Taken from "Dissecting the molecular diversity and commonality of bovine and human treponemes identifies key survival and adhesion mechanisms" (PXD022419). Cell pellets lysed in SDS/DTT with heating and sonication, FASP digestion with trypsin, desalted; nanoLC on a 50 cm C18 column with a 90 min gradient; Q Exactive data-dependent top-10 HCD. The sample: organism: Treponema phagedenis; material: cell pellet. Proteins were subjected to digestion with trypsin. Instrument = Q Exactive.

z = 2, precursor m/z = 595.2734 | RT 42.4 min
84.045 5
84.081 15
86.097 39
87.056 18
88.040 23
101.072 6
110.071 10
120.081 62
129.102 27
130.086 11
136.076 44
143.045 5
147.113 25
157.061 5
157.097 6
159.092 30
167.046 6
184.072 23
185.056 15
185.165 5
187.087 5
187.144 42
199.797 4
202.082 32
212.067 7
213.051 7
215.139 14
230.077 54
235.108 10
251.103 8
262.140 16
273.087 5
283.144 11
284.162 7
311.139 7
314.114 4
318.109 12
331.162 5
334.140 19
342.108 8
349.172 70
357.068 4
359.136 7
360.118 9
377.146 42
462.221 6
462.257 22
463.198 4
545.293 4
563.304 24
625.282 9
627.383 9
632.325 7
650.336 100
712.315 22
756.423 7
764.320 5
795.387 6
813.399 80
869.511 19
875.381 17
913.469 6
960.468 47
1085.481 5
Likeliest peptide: NDFYSTISDK
Confidence in the match: very high
Mods: none
Chemical formula: C52H76N12O20
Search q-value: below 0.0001
Measured neutral mass: 1188.532 Da
Order not shown by the fragments: N1-D2
Interpreted peaks: 84.081 = imm K-NH3; 86.097 = imm L/I; 87.056 = a1+; 88.040 = imm D; 120.081 = imm F; 129.102 = y1-H2O+; 130.086 = y1-NH3+; 136.076 = imm Y; 147.113 = y1+; 187.144 = internal-TI-CO; 202.082 = a2+; 212.067 = b2-H2O+; 213.051 = b2-NH3+; 215.139 = internal-TI; 230.077 = b2+; 251.103 = internal-YS; 262.140 = y2+; 283.144 = internal-FY-CO; 311.139 = internal-FY; 331.162 = y3-H2O+; 349.172 = y3+; 359.136 = b3-H2O+; 360.118 = b3-NH3+; 377.146 = b3+; 462.257 = y4+; 545.293 = y5-H2O+; 563.304 = y5+; 632.325 = y6-H2O+; 650.336 = y6+; 795.387 = y7-H2O+; 813.399 = y7+; 960.468 = y8+
Further peaks fit a co-eluting peptide: GAWYSYGEEK (2+), giving 462.221 = y4+; 625.282 = y5+; 712.315 = y6+; 875.381 = y7+